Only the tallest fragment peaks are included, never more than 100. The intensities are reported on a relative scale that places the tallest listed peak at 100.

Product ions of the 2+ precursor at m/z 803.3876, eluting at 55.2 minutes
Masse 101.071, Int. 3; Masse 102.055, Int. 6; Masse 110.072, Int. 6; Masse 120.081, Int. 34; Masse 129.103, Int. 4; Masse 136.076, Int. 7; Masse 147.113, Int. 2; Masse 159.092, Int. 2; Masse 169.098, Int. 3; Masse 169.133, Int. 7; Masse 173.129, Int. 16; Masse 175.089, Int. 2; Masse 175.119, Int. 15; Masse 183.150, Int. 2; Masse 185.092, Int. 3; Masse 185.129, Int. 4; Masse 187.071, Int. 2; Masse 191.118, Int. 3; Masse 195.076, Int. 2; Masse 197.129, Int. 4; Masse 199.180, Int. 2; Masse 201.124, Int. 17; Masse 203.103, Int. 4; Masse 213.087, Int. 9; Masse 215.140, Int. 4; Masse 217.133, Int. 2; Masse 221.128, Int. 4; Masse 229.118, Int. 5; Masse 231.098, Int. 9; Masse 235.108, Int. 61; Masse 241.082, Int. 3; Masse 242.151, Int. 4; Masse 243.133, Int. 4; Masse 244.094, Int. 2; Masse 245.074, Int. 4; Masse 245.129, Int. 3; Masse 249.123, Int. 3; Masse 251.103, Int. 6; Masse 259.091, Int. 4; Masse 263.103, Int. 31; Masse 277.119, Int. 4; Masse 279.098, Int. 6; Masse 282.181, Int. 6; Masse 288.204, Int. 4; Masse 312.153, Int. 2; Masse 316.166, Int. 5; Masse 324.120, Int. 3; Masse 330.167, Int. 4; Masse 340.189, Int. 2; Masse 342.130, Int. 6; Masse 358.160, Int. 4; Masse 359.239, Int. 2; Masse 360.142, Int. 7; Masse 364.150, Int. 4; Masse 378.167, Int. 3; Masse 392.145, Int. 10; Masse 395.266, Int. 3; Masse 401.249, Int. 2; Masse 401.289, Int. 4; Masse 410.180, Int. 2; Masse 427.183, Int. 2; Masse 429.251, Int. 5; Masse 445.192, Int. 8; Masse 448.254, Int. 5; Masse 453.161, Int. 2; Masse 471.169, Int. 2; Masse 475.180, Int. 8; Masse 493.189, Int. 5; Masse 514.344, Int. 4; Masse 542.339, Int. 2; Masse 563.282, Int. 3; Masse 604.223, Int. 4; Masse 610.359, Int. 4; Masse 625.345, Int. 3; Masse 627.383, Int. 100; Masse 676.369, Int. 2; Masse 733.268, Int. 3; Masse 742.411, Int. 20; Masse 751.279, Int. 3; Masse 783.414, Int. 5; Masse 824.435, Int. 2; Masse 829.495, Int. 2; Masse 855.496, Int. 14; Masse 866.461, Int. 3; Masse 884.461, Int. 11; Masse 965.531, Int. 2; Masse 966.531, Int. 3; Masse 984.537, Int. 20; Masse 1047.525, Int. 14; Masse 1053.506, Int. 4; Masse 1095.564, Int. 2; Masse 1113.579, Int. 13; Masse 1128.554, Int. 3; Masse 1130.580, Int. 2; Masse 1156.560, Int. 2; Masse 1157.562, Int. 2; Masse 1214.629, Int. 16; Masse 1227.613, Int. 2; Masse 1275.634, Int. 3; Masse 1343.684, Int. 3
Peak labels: 175.12 -> y1 +R, 288.20 -> y2 +L, 401.29 -> y3 +L, 627.38 -> y5 +PE, 742.41 -> y6 +D, 855.50 -> y7 +I, 984.54 -> y8 +E, 1113.58 -> y9 +E, 1214.63 -> y10 +T, 263.10 -> b2 +DF, 392.15 -> b3 +E, 493.19 -> b4 +T, 751.28 -> b6 +EE, 610.36 -> y5-NH3, 966.53 -> y8-H2O, 1095.56 -> y9-H2O, 475.18 -> b4-H2O, 604.22 -> b5-H2O, 733.27 -> b6-H2O, 235.11 -> a2, 364.15 -> a3, 185.09 -> int(DP-CO), 201.12 -> int(ID-CO), 203.10 -> int(ET-CO), 213.09 -> int(DP), 215.14 -> int(EI-CO), 229.12 -> int(ID), 231.10 -> int(ET), 241.08 -> int(EE-H2O), 243.13 -> int(EI), 249.12 -> int(FE-CO), 259.09 -> int(EE), 277.12 -> int(FE), 324.12 -> int(DPE-H2O), 340.19 -> int(PEL), 342.13 -> int(DPE), 358.16 -> int(EID), 360.14 -> int(ETE), 378.17 -> int(FET), 102.06 -> Imm-E, 120.08 -> Imm-F
Candidate sequences:
1) DFETEEIDPELLR (99%)
Mods: none
Elemental formula: C70H108N16O27
Calculated mass: 1604.7570 Da
Error: +2.3 ppm
Cleavages seen: 10 of 12
Organism: Saccharomyces cerevisiae
Precursor neutral mass: 1604.761 Da
Order taken from the database: D1-F2, P9-E10

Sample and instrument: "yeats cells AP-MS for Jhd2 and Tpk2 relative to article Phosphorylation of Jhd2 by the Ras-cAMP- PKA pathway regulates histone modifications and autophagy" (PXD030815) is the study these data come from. Species sampled: Saccharomyces cerevisiae. Experimental condition: material: affinity-purified protein complexes from cell lysate; medium: YPD rich medium; time: grown to OD600 1.0; extract: anti-FLAG or IgG bead affinity purification, on-bead trypsin digest. Protease: trypsin. Fragmentation: HCD; instrument: Q Exactive HF.